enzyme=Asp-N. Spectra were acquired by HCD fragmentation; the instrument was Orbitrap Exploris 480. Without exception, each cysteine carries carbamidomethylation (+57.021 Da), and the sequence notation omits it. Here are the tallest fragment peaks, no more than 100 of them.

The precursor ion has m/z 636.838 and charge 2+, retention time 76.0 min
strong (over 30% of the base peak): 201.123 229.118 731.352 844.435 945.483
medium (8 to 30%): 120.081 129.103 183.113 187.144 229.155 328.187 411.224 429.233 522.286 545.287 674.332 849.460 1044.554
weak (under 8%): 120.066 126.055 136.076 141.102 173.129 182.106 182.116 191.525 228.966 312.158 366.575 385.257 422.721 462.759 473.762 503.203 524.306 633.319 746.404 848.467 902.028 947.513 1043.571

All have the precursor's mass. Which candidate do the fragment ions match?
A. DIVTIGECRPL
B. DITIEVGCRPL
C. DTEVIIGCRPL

Best fit: A

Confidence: confident, 99%
Peak assignments: 201.123: a2, 229.118: b2, 229.155: y2, 328.187: b3, 385.257: y3, 411.224: b4-H2O, 422.721: y7^2+, 429.233: b4, 503.203: int. GECR, 524.306: b5-H2O, 545.287: y4, 674.332: y5, 731.352: y6, 844.435: y7, 945.483: y8, 1044.554: y9